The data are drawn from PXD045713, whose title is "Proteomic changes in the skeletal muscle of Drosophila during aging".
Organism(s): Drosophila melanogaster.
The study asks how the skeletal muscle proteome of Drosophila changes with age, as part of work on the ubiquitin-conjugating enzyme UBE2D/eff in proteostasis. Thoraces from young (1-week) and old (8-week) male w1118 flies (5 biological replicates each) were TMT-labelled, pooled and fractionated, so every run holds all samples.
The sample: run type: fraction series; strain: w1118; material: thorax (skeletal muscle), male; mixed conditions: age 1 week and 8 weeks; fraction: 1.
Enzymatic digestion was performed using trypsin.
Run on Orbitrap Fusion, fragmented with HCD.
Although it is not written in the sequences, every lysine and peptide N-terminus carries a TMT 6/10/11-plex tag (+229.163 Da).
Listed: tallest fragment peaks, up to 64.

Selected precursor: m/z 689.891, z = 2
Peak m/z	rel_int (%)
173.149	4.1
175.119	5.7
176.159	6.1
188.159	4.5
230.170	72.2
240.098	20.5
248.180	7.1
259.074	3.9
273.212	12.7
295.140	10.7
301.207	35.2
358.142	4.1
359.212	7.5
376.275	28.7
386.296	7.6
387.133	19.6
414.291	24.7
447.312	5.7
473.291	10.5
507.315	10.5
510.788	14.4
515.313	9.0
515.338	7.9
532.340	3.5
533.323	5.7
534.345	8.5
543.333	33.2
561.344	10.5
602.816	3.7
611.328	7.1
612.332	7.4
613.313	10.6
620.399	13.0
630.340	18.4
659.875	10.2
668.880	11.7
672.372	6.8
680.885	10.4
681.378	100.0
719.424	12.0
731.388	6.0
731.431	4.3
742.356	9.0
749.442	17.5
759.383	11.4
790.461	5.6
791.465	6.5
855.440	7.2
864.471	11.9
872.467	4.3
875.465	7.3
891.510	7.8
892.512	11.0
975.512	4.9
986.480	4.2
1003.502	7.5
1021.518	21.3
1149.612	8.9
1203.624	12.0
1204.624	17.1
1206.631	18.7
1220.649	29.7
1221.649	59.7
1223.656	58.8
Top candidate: ERDEIMK
ID confidence: 0.75
Competing matches: ERDELMK 0.25
The sequence fits with Ile and with Leu.
Neutral mass: 1377.767 Da
Fragment matches (first sequence):
precursor-NH3 2+: 681.38
cleaved tag: 230.17
y1: 376.28
b3: 630.34
y4: 749.44
y6 2+: 510.79
y3: 620.40
y5: 864.47
b4: 759.38
b3-NH3: 613.31
y2: 507.32
precursor-H2O 2+: 680.89
b4-NH3: 742.36
b2: 515.31
b1: 359.21
b6: 1003.50
b3-H2O: 612.33
b5-NH3: 855.44
a4: 731.39
a6: 975.51
b5: 872.47
y4-H2O: 731.43
b6-NH3: 986.48